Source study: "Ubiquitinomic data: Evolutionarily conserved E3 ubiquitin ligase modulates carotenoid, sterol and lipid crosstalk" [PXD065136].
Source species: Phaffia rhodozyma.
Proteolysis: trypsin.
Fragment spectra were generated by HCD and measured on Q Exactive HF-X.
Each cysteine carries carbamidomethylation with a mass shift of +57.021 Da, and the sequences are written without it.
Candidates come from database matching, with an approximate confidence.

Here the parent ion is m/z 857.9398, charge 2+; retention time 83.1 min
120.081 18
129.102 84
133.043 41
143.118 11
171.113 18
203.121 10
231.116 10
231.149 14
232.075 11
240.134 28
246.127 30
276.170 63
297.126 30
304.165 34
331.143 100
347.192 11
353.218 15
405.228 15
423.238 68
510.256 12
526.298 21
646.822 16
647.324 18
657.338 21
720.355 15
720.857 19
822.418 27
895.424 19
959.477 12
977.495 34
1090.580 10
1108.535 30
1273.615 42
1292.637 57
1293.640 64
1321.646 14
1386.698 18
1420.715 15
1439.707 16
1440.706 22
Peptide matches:
1. FKFPENSLELYAEK, probability 90%
Mods: none
Bond coverage: 5 of 13
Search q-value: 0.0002
Species: Phaffia rhodozyma
Ions assigned: 120.08 (immonium F); 129.10 (y1-H2O); 276.17 (b2); 347.19 (y3); 405.23 (b3-H2O); 423.24 (b3); 510.26 (y4); 646.82 (y11 2+); 647.32 (y11 2+ 13C); 1292.64 (y11); 1293.64 (y11 13C); 1439.71 (b12); 1440.71 (b12 13C)